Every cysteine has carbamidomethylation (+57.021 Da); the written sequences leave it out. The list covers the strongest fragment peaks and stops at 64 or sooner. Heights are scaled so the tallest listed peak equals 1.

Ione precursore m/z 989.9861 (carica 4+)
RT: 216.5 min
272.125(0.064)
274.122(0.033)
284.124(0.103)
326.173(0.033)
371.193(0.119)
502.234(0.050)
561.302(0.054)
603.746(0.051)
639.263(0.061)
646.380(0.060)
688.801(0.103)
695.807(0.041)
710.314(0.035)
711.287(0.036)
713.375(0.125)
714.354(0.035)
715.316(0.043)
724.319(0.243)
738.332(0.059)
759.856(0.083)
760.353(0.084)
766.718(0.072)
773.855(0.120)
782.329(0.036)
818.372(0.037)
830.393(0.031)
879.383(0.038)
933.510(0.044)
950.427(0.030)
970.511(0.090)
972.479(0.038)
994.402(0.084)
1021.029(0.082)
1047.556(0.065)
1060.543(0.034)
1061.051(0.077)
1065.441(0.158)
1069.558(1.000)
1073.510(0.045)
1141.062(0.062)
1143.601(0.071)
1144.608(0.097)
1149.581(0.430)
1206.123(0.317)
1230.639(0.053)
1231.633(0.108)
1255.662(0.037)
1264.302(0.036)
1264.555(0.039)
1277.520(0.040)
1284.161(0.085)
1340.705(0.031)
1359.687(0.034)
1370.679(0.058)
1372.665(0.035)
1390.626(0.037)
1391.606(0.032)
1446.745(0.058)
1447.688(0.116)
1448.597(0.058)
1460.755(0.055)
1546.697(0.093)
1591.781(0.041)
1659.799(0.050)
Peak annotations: 970.51 -> y16²⁺ | 1021.03 -> y17²⁺ +T | 1069.56 -> y18²⁺ +P | 713.38 -> y18³⁺ | 1149.58 -> y19²⁺ +C | 766.72 -> y19³⁺ | 1206.12 -> y20²⁺ +L | 1255.66 -> y21²⁺ +V | 1284.16 -> y22²⁺ +G | 1340.71 -> y23²⁺ +L | 1446.75 -> y25²⁺ +PD | 284.12 -> b3 +APD | 879.38 -> b9 | 950.43 -> b10 +A | 1065.44 -> b11 +D | 1277.52 -> b13 +PD | 639.26 -> b13²⁺ | 1390.63 -> b14 +L | 695.81 -> b14²⁺ | 724.32 -> b15²⁺ +G | 1546.70 -> b16 +V | 773.86 -> b16²⁺ | 1659.80 -> b17 +L | 830.39 -> b17²⁺ | 1060.54 -> y18-H2O²⁺ | 1061.05 -> y18-NH3²⁺ | 1141.06 -> y19-NH3²⁺ | 715.32 -> b15-H2O²⁺ | 274.12 -> int(CL) | 326.17 -> int(PDL) | 371.19 -> int(LQE)
Proposed peptides:
* APDAGGCLHADPDLGVLCPTGCQLQEALLQ(+0.98)QERPIR, probability 0.25
* APDAGGCLHADPDLGVLCPTGCQLQEALLQQ(+0.98)ERPIR, probability 0.25
* APDAGGCLHADPDLGVLCPTGCQLQ(+0.98)EALLQQERPIR, probability 0.20
* APDAGGCLHADPDLGVLCPTGCQ(+0.98)LQEALLQQERPIR, probability 0.20
The peaks do not settle the modification site.
Species: Homo sapiens

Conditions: Material from Homo sapiens was analysed. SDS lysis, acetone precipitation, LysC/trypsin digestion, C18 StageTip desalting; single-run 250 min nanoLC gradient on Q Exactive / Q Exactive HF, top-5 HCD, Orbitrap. Experimental condition: material: high-grade serous ovarian tumour tissue; clinical group: high-grade serous ovarian cancer. The proteins were cleaved with trypsin. MS2 fragmentation method: HCD.